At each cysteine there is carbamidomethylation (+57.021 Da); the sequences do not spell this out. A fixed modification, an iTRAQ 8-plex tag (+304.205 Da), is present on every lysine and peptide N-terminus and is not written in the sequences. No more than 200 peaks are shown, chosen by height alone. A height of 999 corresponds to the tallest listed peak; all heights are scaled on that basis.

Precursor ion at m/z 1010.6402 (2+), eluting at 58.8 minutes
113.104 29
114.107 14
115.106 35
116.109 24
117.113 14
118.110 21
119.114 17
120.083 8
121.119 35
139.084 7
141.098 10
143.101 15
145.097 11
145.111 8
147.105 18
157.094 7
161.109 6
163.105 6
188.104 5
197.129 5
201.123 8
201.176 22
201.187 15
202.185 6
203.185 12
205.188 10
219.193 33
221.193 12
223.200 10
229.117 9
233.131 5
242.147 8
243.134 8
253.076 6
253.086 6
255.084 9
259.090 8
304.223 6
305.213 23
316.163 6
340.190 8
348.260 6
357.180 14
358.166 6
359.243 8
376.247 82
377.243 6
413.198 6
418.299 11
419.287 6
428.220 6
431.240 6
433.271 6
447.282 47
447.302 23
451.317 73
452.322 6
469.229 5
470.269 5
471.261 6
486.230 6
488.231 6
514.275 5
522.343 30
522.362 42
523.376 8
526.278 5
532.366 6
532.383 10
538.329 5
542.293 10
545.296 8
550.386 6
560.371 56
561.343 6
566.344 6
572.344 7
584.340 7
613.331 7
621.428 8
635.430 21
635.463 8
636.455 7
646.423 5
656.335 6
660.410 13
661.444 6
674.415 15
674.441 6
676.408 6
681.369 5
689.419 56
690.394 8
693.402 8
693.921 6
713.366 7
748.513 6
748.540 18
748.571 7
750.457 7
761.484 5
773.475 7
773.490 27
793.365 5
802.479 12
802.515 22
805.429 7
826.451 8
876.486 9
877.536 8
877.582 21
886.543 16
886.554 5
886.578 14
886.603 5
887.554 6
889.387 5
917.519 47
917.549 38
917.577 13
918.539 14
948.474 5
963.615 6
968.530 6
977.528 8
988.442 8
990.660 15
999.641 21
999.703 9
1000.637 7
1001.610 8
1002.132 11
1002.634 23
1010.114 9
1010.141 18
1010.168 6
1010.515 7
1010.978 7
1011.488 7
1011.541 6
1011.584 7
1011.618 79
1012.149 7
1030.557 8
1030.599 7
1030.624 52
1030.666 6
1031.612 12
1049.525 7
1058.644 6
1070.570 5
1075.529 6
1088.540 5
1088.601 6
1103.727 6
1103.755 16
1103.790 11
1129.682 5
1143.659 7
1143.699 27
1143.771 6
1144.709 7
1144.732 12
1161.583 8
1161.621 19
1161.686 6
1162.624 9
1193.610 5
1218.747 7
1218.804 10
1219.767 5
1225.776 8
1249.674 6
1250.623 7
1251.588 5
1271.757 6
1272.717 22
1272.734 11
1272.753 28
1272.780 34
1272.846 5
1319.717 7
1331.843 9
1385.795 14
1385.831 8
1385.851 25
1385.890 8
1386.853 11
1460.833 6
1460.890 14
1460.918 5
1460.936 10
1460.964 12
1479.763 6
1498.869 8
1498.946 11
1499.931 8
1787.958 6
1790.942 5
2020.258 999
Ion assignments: 451.317 y1 +K, 522.362 y2 +A, 635.430 y3 +I, 748.513 y4 +I, 877.582 y5 +E, 990.660 y6 +L, 1103.755 y7 +L, 1218.747 y8 +D, 1331.843 y9 +L, 1460.890 y10 +E, 376.247 b1 +A, 447.282 b2 +A, 560.371 b3 +I, 689.419 b4 +E, 917.519 b6 +LD, 1030.624 b7 +L, 1143.699 b8 +L, 1272.734 b9 +E, 1385.795 b10 +I, 348.260 a1, 419.287 a2, 532.383 a3, 1001.610 precursor-H2O^2+, 1002.132 precursor-NH3^2+, 2020.258 precursor, 305.213 tag ion, 113.104 reporter, 114.107 reporter, 115.106 reporter, 116.109 reporter, 117.113 reporter, 118.110 reporter, 119.114 reporter, 121.119 reporter, 452.322 y1 isotope, 1002.634 precursor-NH3^2+ isotope, 1144.709 b8 isotope
First choice: AAIELDLLEIIAK (confidence 0.99)
Mods: only the fixed ones | Elemental formula: C79[13C]14H162N20[15N]2O26 | Theoretical neutral mass: 2019.2441 Da | Error: +10.8 ppm | Intensity explained: 55% | Observed mass: 2019.266 Da

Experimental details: The analysed material came from Arachis hypogaea. The digestion used trypsin. The experiment used TripleTOF 5600 as its mass spectrometer.